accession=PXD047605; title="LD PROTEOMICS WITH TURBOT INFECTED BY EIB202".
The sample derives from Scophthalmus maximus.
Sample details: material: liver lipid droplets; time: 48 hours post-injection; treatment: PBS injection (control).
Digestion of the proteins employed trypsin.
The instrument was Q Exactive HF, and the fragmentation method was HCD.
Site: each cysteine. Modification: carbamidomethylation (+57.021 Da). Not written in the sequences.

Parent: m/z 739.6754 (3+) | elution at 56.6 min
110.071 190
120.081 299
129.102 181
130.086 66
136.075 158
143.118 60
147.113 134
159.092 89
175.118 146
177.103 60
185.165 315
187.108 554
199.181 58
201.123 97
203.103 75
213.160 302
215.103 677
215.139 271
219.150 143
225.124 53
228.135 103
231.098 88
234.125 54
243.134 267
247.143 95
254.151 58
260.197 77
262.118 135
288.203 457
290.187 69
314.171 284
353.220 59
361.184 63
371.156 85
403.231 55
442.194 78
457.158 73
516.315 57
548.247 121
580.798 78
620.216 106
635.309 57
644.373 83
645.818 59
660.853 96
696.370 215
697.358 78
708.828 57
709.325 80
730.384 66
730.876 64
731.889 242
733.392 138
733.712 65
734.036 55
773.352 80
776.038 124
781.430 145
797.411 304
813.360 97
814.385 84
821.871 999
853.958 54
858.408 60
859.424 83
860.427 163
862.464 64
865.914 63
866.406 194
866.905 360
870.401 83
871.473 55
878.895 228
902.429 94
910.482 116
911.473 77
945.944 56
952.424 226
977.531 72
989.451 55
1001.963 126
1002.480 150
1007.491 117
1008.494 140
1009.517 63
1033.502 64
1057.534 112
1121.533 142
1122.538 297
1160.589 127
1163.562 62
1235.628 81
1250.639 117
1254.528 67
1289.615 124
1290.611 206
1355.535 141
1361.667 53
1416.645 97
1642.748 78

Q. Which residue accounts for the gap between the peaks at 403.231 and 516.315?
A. The two peaks differ by 113.084; this matches leucine or isoleucine (L/I), residue mass 113.084.

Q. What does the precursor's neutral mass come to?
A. Evaluating 3 × (m/z − 1.00728) gives 2216.004 Da.

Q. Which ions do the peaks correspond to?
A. {"y1 +R": 175.118, "y2 +L": 288.203, "y3 +D": 403.231, "y4 +L": 516.315, "y5 +Q": 644.373, "y6 +H": 781.430, "y7 +E": 910.482, "y8 +F": 1057.534, "y11 +DDE": 1416.645, "y11++": 708.828, "y12++ +E": 773.352, "y13 +P": 1642.748, "y13++": 821.871, "y14++ +N": 878.895, "y15++ +F": 952.424, "y16++ +V": 1001.963, "b2 +DV": 215.103, "b3 +V": 314.171, "y13-NH3++": 813.360, "a2": 187.108, "internal-VFN": 361.184, "internal-PEDD": 457.158, "H immonium": 110.071, "F immonium": 120.081, "y11++ 13C": 709.325}

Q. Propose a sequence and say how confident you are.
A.
1. DVVFNPEDDEFEHQLDLR (prob. 0.99)

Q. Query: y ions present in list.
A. y1, y2, y3, y4, y5, y6, y7, y8, y11, y12, y13, y14, y15 and y16.